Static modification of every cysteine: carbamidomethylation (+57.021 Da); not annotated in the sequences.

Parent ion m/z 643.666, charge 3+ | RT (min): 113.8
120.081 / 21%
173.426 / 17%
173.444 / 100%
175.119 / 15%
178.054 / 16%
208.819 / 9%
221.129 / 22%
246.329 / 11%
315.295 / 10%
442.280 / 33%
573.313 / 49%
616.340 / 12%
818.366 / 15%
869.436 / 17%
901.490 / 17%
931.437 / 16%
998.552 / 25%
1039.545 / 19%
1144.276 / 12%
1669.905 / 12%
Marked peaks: 175.119 y1; 442.280 y4; 573.313 y5; 901.490 y9; 998.552 y10; 818.366 b7; 931.437 b8; 869.436 b17-17^2+; 221.129 a2; 120.081 F immonium
Hits: {"TFGNNHFLPGASLMGPLR": "90%"}
Chemical formula: C87H133N25O23S | Explained intensity: 51% | Cleavages seen: 6 of 17 | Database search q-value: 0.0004 | Organism: Mus musculus

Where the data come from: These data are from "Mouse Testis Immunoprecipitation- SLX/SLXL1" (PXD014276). Organism: Mus musculus. Testis lysate IP with SLX/SLXL1 antibody on protein A Dynabeads, on-bead trypsin digestion, C18 desalting, nano LC (C18 50 cm, 180 min gradient), Orbitrap Fusion, data-dependent CID. Sample conditions: material: testis lysate; treatment: SLX/SLXL1 antibody immunoprecipitation. Enzymatic digestion was performed using trypsin. The data were collected using HCD fragmentation.